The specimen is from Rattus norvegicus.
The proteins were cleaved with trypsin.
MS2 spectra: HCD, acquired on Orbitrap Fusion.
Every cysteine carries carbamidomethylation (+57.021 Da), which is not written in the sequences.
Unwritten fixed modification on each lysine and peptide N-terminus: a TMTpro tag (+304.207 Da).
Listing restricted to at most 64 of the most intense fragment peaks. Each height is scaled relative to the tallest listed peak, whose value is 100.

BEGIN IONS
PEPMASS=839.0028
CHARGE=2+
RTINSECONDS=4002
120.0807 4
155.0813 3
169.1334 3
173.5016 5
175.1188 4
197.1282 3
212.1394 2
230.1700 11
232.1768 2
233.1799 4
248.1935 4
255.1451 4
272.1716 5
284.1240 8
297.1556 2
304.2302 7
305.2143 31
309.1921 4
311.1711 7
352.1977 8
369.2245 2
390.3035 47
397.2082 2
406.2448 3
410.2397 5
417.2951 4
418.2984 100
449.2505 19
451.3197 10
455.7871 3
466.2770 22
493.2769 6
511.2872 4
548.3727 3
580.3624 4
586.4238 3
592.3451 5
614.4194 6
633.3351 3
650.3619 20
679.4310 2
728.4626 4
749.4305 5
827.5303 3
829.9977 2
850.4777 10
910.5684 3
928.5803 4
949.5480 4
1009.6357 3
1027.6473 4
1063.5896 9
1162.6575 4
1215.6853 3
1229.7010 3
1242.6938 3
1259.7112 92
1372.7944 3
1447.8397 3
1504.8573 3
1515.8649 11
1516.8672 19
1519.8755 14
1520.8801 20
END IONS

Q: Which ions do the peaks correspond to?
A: y1 +R (175.1188) | y2 +P (272.1716) | y3 +P (369.2245) | y4 +P (466.2770) | y6 +PS (650.3619) | y7 +V (749.4305) | y8 +T (850.4777) | y9 +V (949.5480) | y10 +N (1063.5896) | y11 +V (1162.6575) | y12 +P (1259.7112) | b1 +L (418.2984) | b3 +PV (614.4194) | b4 +N (728.4626) | b5 +V (827.5303) | b6 +T (928.5803) | b7 +V (1027.6473) | y2-NH3 (255.1451) | y3-NH3 (352.1977) | y4-NH3 (449.2505) | y6-NH3 (633.3351) | y12-NH3 (1242.6938) | b6-H2O (910.5684) | b7-H2O (1009.6357) | a1 (390.3035) | a3 (586.4238) | p-H2O++ (829.9977) | int. PV-CO (169.1334) | int. PV (197.1282) | int. PVN (311.1711) | int. PVNV (410.2397) | int. PVNVT (511.2872) | whole tag (305.2143)

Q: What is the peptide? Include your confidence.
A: LPVNVTVPSPPPR
Match confidence: 99%

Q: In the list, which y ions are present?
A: y1, y2, y3, y4, y6, y7, y8, y9, y10, y11 and y12.

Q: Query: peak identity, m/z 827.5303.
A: The ion observed at m/z 827.5303 is b5. It represents the first 5 residues (LPVNV), charge 1+.

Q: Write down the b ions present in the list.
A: b1, b3, b4, b5, b6 and b7.

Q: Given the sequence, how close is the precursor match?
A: Calculated m/z: 839.0046; error: -2.1 ppm.